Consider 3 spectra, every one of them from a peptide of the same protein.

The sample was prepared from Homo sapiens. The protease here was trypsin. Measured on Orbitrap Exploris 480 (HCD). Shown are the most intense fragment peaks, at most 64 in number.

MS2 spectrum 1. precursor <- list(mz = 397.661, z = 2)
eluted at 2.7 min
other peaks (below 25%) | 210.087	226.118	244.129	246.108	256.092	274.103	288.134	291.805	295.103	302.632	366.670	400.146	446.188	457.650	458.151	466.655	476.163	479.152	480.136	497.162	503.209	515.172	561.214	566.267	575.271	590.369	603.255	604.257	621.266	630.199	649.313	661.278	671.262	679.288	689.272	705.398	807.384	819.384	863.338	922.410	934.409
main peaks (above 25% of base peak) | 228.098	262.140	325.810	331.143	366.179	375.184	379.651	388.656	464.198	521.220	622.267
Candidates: {"DGTGSDDK": "99%"}
Fragment assignments: 244.13 is y(2)-H2O, 246.11 is a(3), 256.09 is b(3)-H2O, 262.14 is y(2), 274.10 is b(3), 302.63 is y(6)-H2O++, 331.14 is y(7)-H2O++, 388.66 is precursor-H2O++, 400.15 is b(5)-H2O, 446.19 is y(4)-H2O, 464.20 is y(4), 503.21 is y(5)-H2O, 515.17 is b(6)-H2O, 521.22 is y(5), 604.26 is y(6)-H2O, 622.27 is y(6), 630.20 is b(7)-H2O, 661.28 is y(7)-H2O, 679.29 is y(7)

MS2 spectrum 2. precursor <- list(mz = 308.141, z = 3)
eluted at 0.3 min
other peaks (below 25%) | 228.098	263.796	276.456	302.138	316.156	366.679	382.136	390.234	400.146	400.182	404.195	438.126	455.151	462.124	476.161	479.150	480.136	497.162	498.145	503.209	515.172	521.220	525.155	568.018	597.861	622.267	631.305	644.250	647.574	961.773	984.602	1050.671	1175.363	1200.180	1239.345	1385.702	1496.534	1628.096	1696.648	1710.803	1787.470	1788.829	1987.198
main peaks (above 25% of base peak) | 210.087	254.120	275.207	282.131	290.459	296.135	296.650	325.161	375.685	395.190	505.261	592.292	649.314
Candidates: {"DGTGSDDKK": "99%"}
Fragment assignments: 275.21 is y(2), 296.65 is y(5)++, 302.14 is precursor-H2O+++, 316.16 is y(6)-H2O++, 325.16 is y(6)++, 366.68 is y(7)-H2O++, 375.69 is y(7)++, 390.23 is y(3), 395.19 is y(8)-H2O++, 400.15 is b(5)-H2O, 404.20 is y(8)++, 505.26 is y(4), 515.17 is b(6)-H2O, 592.29 is y(5), 631.31 is y(6)-H2O, 649.31 is y(6)

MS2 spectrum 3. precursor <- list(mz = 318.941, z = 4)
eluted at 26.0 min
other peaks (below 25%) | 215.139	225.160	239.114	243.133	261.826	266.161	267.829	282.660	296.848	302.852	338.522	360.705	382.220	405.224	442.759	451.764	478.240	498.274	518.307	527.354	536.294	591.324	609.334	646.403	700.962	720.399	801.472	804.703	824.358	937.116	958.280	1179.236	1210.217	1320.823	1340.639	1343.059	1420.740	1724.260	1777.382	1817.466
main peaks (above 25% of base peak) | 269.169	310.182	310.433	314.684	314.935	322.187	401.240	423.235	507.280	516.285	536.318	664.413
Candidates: {"KIETHKLTFR": "99%"}
Fragment assignments: 215.14 is int. LT, 225.16 is b(2)-NH3, 239.11 is int. TH, 243.13 is int. IE, 266.16 is int. HK, 267.83 is y(6)+++, 314.68 is precursor-NH3++++, 314.94 is precursor-NH3++++ isotope, 322.19 is y(2), 360.71 is b(6)-NH3++, 382.22 is y(9)+++, 401.24 is y(6)++, 405.22 is y(3)-H2O, 423.24 is y(3), 442.76 is y(7)-H2O++, 451.76 is y(7)++, 507.28 is y(8)-H2O++, 516.29 is y(8)++, 518.31 is y(4)-H2O, 536.32 is y(4), 591.32 is b(5)-H2O, 609.33 is b(5), 646.40 is y(5)-H2O, 664.41 is y(5), 720.40 is b(6)-NH3, 801.47 is y(6)

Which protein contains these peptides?
Microtubule-associated protein tau (MAPT, P10636).

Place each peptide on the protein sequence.
DGTGSDDK (384-391), DGTGSDDKK (384-392), KIETHKLTFR (687-696).

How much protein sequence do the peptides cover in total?
3% of the protein: 19 of 758 residues.